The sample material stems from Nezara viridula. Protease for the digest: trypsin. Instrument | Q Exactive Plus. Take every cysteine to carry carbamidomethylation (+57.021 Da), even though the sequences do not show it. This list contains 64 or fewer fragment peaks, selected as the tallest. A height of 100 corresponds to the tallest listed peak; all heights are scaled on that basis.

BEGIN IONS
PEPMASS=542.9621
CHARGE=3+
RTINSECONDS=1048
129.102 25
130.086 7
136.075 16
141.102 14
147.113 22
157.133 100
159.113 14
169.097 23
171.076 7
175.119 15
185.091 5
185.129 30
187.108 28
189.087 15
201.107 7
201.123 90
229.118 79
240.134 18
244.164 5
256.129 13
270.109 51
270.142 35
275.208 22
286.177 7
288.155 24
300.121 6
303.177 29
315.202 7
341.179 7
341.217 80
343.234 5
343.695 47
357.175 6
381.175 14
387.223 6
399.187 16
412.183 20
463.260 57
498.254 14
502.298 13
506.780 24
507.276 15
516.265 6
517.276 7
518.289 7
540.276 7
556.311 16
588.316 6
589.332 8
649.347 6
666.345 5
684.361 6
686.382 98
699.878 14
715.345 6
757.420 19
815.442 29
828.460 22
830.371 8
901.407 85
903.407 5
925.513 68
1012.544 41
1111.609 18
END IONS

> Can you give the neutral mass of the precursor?
The neutral mass is 1625.864 Da, from (m/z − 1.00728) × 3.

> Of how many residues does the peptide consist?
Residues: 17.

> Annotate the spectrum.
[(147.113, "y1+ +K"), (275.208, "y2+ +K"), (518.289, "y5+ +AGN[Deamidated]"), (589.332, "y6+ +A"), (686.382, "y7+ +P"), (343.695, "y7++"), (757.420, "y8+ +A"), (828.460, "y9+ +A"), (925.513, "y10+ +P"), (463.260, "y10++"), (1012.544, "y11+ +S"), (506.780, "y11++"), (1111.609, "y12+ +V"), (556.311, "y12++"), (649.347, "y14++ +SV"), (699.878, "y15++ +T"), (229.118, "b2+ +VE"), (516.265, "b5+ +TSV"), (129.102, "y1-H2O+"), (130.086, "y1-NH3+"), (187.108, "y3-NH3++"), (399.187, "b4-H2O+"), (498.254, "b5-H2O+"), (684.361, "b7-H2O+"), (201.123, "a2+"), (141.102, "int PA-CO"), (169.097, "int PA"), (171.076, "int TS-H2O"), (185.091, "int SP"), (189.087, "int TS"), (240.134, "int PAA"), (256.129, "int SPA"), (286.177, "int SVV"), (288.155, "int TSV"), (387.223, "int TSVV"), (412.183, "int PAAGN[Deamidated]"), (540.276, "int PAAGN[Deamidated]K")]

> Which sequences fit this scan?
VETSVVSPAAPAAGN[Deamidated]KK [0.95]

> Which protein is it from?
Large ribosomal subunit protein eL6 (NEZAVI_LOCUS12975, A0A9P0HM39), residues 2 to 18.

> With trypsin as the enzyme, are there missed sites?
The enzyme failed to cut after K16, giving a count of 1.